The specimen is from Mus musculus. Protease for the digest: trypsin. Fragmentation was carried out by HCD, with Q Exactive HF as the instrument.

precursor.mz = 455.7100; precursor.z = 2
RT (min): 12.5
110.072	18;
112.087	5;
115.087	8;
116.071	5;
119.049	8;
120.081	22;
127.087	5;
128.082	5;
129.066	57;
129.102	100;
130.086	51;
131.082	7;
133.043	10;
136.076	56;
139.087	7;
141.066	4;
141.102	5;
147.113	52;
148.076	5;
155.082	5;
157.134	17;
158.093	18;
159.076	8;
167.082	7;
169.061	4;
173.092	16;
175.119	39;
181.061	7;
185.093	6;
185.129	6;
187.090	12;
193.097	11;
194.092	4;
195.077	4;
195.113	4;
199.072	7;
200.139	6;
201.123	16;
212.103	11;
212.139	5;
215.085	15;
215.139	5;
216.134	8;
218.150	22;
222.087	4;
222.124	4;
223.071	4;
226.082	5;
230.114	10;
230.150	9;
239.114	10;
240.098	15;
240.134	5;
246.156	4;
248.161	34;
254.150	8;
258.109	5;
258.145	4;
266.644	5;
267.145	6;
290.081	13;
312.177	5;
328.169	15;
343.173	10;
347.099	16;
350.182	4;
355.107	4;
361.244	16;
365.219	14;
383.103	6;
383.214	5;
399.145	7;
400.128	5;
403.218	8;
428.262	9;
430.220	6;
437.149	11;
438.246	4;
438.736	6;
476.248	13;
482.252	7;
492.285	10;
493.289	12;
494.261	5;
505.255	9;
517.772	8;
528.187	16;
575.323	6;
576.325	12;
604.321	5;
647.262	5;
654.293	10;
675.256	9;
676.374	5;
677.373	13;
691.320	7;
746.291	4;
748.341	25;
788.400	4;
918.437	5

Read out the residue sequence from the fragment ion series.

The neutral mass of the precursor (m/z 455.7100, 2+) is 909.405 Da.

The y series is read from the C-terminus and starts from water plus a proton (19.018):
y1 147.113: +128.095 = K
y2 218.150: +71.037 = A
y3 365.219: +147.069 = F
y4 494.261: +129.042 = E
y5 654.293: +160.032 = C(+57.02)
Gap from the last y ion to MH+: 256.12 = a mass that would fit Q + Q

So far the sequence reads (256.12 Da)C(cam)EFAK, with masses in place of the unread parts.

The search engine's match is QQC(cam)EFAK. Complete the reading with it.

256.12 Da is QQ, whose residues add up to 256.117.
Whole peptide: calculated 909.401 Da, measured 909.405.

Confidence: 0.99
What each peak is:
imm(F): 120.081
y1-H2O: 129.102
y1-NH3: 130.086
imm(C(cam)): 133.043
y1: 147.113
y2-H2O: 200.139
y2-NH3: 201.123
y2: 218.150
b2-H2O: 239.114
b2-NH3: 240.098
y3: 365.219
b3-H2O: 399.145
b3-NH3: 400.128
internal-C(cam)EF: 437.149
y4-H2O: 476.248
y4: 494.261
b4-H2O: 528.187
y5: 654.293
b5-H2O: 675.256
b6-H2O: 746.291